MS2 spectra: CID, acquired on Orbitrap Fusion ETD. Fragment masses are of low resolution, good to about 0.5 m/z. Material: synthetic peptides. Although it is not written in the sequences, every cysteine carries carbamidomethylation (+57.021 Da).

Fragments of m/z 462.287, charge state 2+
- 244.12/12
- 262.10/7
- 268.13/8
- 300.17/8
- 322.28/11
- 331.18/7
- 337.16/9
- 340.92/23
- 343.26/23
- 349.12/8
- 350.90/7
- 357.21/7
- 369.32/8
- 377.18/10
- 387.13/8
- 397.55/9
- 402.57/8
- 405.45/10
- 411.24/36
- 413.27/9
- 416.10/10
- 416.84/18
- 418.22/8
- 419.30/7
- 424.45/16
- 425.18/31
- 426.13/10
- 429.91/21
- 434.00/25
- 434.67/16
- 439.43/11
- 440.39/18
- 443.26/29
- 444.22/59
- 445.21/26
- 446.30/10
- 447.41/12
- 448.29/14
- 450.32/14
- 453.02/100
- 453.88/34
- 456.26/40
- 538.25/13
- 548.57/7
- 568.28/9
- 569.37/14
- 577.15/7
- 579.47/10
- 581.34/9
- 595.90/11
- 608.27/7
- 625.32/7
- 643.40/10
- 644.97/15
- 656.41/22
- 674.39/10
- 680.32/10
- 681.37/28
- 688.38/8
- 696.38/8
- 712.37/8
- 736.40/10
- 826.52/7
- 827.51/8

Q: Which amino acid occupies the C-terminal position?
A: Arginine, written R.

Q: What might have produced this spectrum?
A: PGLSILPAR (prob. 99%)

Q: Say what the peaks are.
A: 343.26 y3, 456.26 y4, 569.37 y5, 656.41 y6, 826.52 y8, 268.13 b3, 581.34 b6, 337.16 b4-18, 450.32 b5-18, 453.02 prec-18^2+

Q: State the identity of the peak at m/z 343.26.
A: It is y3 at m/z 343.26: the last 3 residues (PAR), charge 1+.

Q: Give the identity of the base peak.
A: Assignment for m/z 453.02: prec-18^2+, i.e. the whole peptide after loss of water.

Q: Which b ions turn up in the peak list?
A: b3 and b6.

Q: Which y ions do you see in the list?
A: y3, y4, y5, y6 and y8.